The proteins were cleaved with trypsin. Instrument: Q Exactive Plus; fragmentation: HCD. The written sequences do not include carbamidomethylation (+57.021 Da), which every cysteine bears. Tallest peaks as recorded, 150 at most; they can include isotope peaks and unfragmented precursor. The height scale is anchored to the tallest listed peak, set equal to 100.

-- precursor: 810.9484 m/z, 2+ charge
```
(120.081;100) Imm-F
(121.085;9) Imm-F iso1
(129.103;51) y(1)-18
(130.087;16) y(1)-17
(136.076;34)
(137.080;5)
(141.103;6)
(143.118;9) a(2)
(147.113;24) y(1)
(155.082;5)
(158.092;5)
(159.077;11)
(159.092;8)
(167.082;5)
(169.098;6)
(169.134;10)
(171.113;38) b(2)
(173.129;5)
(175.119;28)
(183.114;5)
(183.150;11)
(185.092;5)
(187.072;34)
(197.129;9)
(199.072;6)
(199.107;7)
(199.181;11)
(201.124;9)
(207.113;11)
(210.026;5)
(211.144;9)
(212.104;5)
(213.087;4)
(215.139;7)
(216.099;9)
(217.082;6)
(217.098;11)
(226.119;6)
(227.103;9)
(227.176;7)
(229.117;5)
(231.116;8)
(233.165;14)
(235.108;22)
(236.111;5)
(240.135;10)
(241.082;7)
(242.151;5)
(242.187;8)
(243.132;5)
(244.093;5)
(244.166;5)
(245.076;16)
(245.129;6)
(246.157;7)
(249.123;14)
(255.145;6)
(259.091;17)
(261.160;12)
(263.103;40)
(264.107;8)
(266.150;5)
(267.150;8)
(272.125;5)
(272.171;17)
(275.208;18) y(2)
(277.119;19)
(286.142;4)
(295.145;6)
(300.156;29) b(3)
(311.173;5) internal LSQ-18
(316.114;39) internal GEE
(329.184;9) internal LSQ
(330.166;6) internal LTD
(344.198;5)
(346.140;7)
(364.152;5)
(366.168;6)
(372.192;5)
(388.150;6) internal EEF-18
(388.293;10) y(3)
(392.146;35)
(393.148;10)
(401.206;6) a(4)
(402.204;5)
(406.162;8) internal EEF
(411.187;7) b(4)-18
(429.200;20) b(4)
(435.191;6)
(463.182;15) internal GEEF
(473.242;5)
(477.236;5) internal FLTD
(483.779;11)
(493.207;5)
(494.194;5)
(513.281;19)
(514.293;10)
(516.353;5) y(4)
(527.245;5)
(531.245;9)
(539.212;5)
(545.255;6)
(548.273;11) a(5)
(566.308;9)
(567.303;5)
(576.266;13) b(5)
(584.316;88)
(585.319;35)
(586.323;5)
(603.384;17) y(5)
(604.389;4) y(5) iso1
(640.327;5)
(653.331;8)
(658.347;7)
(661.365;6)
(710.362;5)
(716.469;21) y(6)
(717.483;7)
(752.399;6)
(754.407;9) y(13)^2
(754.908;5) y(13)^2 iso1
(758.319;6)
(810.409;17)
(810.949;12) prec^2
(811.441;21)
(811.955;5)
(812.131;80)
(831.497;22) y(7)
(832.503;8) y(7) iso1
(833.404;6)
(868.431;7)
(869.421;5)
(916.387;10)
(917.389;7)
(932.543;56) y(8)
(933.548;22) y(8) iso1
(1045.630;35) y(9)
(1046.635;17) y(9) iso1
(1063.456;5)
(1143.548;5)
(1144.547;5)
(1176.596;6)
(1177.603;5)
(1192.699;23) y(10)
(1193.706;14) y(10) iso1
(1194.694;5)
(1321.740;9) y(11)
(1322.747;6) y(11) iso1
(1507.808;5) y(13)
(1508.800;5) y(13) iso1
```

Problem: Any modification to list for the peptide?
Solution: None.

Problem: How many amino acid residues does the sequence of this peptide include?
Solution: It has 14 residues.

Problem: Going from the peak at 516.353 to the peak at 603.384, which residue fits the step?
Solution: The spacing of 87.031 matches serine (S), whose residue mass is 87.032.

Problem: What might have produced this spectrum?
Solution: IGEEFLTDLSQLKK, 99%